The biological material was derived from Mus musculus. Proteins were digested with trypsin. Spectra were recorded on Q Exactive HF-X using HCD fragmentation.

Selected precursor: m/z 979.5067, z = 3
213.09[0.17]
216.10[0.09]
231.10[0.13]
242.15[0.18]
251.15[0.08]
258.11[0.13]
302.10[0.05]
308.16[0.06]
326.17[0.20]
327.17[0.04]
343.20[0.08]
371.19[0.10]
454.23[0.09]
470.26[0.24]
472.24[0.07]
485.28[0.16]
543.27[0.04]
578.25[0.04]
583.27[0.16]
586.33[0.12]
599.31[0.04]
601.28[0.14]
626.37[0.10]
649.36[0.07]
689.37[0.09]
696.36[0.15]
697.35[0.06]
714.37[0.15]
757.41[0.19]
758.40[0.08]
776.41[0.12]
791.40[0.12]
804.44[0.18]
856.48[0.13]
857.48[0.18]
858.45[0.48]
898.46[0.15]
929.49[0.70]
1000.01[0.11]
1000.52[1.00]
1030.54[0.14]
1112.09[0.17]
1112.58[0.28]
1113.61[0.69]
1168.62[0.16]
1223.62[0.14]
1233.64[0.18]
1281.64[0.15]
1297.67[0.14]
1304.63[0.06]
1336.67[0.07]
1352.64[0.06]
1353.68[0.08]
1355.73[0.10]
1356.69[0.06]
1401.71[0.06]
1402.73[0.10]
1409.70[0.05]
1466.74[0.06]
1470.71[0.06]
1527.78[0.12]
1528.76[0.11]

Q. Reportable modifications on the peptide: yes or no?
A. No reportable modification.

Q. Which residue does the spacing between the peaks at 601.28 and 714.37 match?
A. The residue matching the gap of 113.09 is leucine or isoleucine (L/I), residue mass 113.08.

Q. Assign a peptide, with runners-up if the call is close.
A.
- ETLQELYKEFKGDEILAATMRPPEK [0.99]

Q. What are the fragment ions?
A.
mz,ion
470.26,y4
626.37,y5
757.41,y6
858.45,y7
929.49,y8
1000.52,y9
1113.61,y10
1355.73,y12
1527.78,y14
1030.54,y18^2
1112.09,y19^2
1168.62,y20^2
231.10,b2
472.24,b4
601.28,b5
714.37,b6
1281.64,b10
1466.74,b12
791.40,b13^2
213.09,b2-18
326.17,b3-18
454.23,b4-18
583.27,b5-18
696.36,b6-18
697.35,b6-17
242.15,internal LQ
258.11,internal QE
302.10,internal GDE
343.20,internal TLQ
371.19,internal LQE

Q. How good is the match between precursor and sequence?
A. The calculated m/z equals 979.5073; accordingly, the error equals -0.6 ppm.